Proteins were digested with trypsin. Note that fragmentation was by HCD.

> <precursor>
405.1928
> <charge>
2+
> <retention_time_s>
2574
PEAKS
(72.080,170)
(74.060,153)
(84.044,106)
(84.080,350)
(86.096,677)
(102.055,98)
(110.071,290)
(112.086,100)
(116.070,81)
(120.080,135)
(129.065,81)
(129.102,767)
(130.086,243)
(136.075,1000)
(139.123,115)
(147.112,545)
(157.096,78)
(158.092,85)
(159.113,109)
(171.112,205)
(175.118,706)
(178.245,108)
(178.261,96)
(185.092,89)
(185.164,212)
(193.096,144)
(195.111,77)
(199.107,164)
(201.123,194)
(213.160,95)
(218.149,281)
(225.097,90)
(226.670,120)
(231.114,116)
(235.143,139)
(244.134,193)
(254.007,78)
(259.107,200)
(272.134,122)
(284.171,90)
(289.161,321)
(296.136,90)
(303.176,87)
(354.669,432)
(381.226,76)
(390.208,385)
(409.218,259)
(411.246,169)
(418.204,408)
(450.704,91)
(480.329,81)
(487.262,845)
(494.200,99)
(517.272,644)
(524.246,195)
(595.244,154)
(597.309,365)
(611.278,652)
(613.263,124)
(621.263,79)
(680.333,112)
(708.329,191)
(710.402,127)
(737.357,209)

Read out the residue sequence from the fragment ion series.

Since the precursor at m/z 405.1928 has charge 2+, its neutral mass is 808.371 Da.

y ladder as read from the C-terminus, with water plus a proton (19.018) as the base:
y1 175.118: +156.100 = R
y3 409.218: +234.100 = possibly A + Y, or F + S, or H + P (order not shown)
y4 524.246: +115.028 = D
y5 611.278: +87.032 = S
y6 708.329: +97.051 = P
Difference between MH+ and the last y ion: 101.05 = T

What the steps support is TPSD{234.100}R; they leave the rest open.

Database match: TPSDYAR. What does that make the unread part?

234.100 = YA (calculated 234.100)
Its calculated mass is 808.372 Da, and the precursor gives 808.371.

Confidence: very strong, 99%
Ion assignments:
136.075 → immonium Y
175.118 → y1
611.278 → y5
354.669 → y6++
409.218 → y3
171.112 → a2
524.246 → y4
708.329 → y6
199.107 → b2
74.060 → a1
112.086 → immonium R-NH3
158.092 → y1-NH3
Probably mixed in: AGYVENR (2+, m/z 404.70): b2 129.065, y2 289.161, y3 418.204, y4 517.272, y5 680.333, y6 737.357